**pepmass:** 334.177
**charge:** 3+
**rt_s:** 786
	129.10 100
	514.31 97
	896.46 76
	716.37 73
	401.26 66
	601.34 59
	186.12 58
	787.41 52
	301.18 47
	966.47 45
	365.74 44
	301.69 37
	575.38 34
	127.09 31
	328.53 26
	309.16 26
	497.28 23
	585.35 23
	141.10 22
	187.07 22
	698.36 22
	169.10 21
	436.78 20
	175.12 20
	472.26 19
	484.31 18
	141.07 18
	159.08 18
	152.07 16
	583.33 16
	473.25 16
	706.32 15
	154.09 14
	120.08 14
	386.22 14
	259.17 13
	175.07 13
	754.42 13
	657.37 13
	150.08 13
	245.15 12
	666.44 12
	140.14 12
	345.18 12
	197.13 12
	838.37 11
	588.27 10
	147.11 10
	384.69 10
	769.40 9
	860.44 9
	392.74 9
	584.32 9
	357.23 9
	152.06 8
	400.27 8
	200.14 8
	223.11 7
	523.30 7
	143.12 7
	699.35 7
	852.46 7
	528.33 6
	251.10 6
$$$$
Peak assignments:
y1-H2O 129.10
y1 147.11
a2 186.12
y5++ 301.18
y4-NH3 497.28
y4 514.31
y5-H2O 583.33
y5-NH3 584.32
y5 601.34
y6-H2O 698.36
y6-NH3 699.35
y6 716.37
y7-H2O 769.40
y7 787.41
Top hit: NVADSPRNK (0.99)
Modifications: none
Formula: C40H69N15O15
Explained intensity: 39%
Protein: Translocating chain-associated membrane protein 1 (TRAM1, Q15629)

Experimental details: Sample species: Homo sapiens. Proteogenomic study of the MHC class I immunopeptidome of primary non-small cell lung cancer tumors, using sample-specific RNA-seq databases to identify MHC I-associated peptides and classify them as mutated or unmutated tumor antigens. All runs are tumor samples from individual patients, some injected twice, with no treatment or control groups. The spectra come from peptides that were not subjected to protease digestion. Spectra were acquired on orbitrap.